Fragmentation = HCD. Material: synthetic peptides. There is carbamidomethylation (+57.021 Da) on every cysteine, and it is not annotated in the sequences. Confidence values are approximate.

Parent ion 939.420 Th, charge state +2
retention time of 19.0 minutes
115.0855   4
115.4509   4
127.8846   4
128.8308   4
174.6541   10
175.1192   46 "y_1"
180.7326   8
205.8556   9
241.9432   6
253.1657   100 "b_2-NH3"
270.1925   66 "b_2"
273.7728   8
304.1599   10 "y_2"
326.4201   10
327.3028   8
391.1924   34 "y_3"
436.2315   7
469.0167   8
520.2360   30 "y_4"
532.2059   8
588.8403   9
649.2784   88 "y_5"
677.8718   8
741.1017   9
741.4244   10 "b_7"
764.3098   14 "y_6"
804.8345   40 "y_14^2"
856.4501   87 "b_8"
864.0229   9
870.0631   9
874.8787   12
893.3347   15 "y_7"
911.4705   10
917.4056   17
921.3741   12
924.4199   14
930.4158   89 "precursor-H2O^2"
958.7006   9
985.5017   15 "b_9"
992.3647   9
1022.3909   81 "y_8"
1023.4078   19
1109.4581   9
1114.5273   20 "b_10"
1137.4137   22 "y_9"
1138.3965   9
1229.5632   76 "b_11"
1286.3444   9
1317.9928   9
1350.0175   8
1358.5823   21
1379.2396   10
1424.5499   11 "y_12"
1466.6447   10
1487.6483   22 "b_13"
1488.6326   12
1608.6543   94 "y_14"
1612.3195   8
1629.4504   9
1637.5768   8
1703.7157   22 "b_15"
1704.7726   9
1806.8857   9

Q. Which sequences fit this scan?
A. LRPSTSVDEEDEESER (confident, 99%)

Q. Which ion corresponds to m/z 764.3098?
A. The m/z 764.3098 peak is y_6, meaning the last 6 residues (DEESER), charge 1+.

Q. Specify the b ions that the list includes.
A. b2, b7, b8, b9, b10, b11, b13 and b15.